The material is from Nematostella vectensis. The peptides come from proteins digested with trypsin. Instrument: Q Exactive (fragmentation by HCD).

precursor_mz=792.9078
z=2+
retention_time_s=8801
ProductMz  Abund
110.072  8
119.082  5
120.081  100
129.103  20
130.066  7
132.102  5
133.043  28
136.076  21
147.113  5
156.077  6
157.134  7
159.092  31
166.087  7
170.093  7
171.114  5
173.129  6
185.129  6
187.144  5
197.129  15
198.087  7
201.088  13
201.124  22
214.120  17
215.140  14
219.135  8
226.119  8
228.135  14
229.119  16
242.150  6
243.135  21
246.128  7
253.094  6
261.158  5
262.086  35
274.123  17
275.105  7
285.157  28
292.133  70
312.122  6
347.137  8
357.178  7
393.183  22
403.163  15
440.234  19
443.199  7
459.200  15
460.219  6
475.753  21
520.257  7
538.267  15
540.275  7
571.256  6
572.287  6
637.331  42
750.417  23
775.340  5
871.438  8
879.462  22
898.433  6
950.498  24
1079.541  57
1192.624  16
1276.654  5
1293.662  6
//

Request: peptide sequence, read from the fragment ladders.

From precursor m/z 792.9078 and charge 2+, the neutral mass comes to 1583.801 Da.

y ions in order from the C-terminus, measured from water plus a proton (19.018):
y1 132.102: +113.084 = L/I
y2 292.133: +160.031 = C(+57.02)
y3 393.183: +101.050 = T
Gap between the last y ion and the whole peptide (MH+): 1191.63 = an unassigned stretch

Start at 1.007 (a proton) and follow the b series from the N-terminus:
b2 253.094: +252.087 = possibly D + H (order not shown)
b 538.267: +285.173 = an unassigned stretch
b 637.331: +99.064 = V
b 750.417: +113.086 = L/I
b 879.462: +129.045 = E
b 950.498: +71.036 = A
b 1079.541: +129.043 = E
b 1192.624: +113.083 = L/I
b 1293.662: +101.038 = T
How far from the last b ion to MH+ minus water? 273.14 = an unassigned stretch

Partial sequence: [252.087][285.173]VLEAELTC(+57.02)L. Read L as L or I.

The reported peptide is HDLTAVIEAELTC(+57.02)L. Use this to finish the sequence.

HD weighs 252.086, for the gap of 252.087.
LTA weighs 285.169, for the gap of 285.173.
Peptide mass: 1583.787 Da (calculated).

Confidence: confident, 99%
Ions assigned:
110.072: H immonium
132.102: y1
133.043: C(cam) immonium
253.094: b2
274.123: y2-H2O
292.133: y2
393.183: y3
440.234: b8^2
475.753: b9^2
520.257: b5-H2O
538.267: b5
540.275: b10^2
637.331: b6
750.417: b7
879.462: b8
950.498: b9
1079.541: b10
1192.624: b11
1293.662: b12